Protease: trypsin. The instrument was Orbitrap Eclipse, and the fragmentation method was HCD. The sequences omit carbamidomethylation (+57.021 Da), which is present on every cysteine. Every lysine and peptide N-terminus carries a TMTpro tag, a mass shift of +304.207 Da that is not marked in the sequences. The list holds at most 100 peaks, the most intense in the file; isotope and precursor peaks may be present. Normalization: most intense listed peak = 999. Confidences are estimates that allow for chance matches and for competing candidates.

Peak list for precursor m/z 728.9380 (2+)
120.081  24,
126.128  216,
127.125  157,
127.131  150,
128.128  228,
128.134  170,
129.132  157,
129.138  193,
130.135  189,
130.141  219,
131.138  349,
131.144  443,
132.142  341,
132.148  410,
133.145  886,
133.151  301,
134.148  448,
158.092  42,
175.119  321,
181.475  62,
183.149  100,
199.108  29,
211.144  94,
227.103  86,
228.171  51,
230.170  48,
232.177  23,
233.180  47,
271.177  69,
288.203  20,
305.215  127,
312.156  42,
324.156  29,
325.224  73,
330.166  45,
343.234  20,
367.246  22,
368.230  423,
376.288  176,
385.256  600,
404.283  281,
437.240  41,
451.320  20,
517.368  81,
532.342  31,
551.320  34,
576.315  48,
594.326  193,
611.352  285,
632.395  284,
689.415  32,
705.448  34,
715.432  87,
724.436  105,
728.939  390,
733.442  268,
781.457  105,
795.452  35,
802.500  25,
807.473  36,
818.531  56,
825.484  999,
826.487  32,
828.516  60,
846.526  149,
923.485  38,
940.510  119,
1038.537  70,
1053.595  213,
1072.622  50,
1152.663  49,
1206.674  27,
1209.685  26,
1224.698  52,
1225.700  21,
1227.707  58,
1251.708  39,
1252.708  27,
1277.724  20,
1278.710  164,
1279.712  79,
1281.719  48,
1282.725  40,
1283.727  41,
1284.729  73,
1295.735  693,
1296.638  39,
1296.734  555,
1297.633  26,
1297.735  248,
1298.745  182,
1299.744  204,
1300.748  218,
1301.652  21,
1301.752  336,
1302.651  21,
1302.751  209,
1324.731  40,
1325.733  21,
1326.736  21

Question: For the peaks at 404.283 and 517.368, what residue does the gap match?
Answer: The gap comes to 113.085. The residue that fits is leucine or isoleucine (L/I), residue mass 113.084.

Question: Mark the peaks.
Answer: 175.119 = y1 +R | 288.203 = y2 +L | 385.256 = y3 +P | 611.352 = y5 +PE | 724.436 = y6 +I | 825.484 = y7 +T | 940.510 = y8 +D | 1053.595 = y9 +I | 404.283 = b1 +V | 517.368 = b2 +I | 632.395 = b3 +D | 733.442 = b4 +T | 846.526 = b5 +I | 1072.622 = b7 +PE | 158.092 = y1-NH3 | 271.177 = y2-NH3 | 367.246 = y3-H2O | 368.230 = y3-NH3 | 594.326 = y5-NH3 | 807.473 = y7-H2O | 923.485 = y8-NH3 | 715.432 = b4-H2O | 828.516 = b5-H2O | 376.288 = a1 | 705.448 = a4 | 818.531 = a5 | 728.939 = prec^2+ | 183.149 = int IP-CO | 199.108 = int PE-CO | 211.144 = int IP | 227.103 = int PE | 312.156 = int IDT-H2O | 324.156 = int PEP | 330.166 = int IDT | 437.240 = int IPEP | 305.215 = cleaved tag | 126.128 = reporter ion | 127.125 = reporter ion | 127.131 = reporter ion | 128.128 = reporter ion | 128.134 = reporter ion | 129.132 = reporter ion | 129.138 = reporter ion | 130.135 = reporter ion | 130.141 = reporter ion | 131.138 = reporter ion | 131.144 = reporter ion | 132.142 = reporter ion | 132.148 = reporter ion | 133.145 = reporter ion | 133.151 = reporter ion | 134.148 = reporter ion | 826.487 = y7 isotope

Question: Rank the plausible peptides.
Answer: VIDTIPEPLR - firm

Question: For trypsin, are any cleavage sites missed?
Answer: No missed cleavages.

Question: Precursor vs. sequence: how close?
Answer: A theoretical m/z of 728.9384 puts the error at -0.5 ppm.

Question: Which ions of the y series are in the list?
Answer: y1, y2, y3, y5, y6, y7, y8 and y9.